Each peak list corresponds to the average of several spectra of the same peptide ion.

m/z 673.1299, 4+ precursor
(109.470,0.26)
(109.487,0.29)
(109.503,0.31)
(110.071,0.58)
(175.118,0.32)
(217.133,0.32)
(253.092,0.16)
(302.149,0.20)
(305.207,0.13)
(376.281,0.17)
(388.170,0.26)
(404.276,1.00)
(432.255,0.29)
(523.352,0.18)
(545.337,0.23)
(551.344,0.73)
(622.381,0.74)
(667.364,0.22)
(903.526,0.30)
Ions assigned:
y1 +R: 175.12
y4 +SGL: 432.26
y5 +I: 545.34
y9: 903.53
b1 +[+304.2054]-V: 404.28
b2 +F: 551.34
b3 +A: 622.38
a1: 376.28
a2: 523.35
int. DH: 253.09
int. PFG: 302.15
H immonium: 110.07
whole tag: 305.21
Peptide candidates:
- [+304.2054]-VFAIGNPFGLDHTLTTGVISGLR (probable)
Modifications: an iTRAQ 8-plex tag on the N-terminus
Chemical formula: C116[13C]7H197N32[15N]O34
Cleavages seen: 7 of 22
From protein: Protease Do-like 1, chloroplastic (DEGP1, O22609)
Position in protein: 233-255

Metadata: The sample was sourced from Arabidopsis thaliana. Note that fragmentation was by HCD.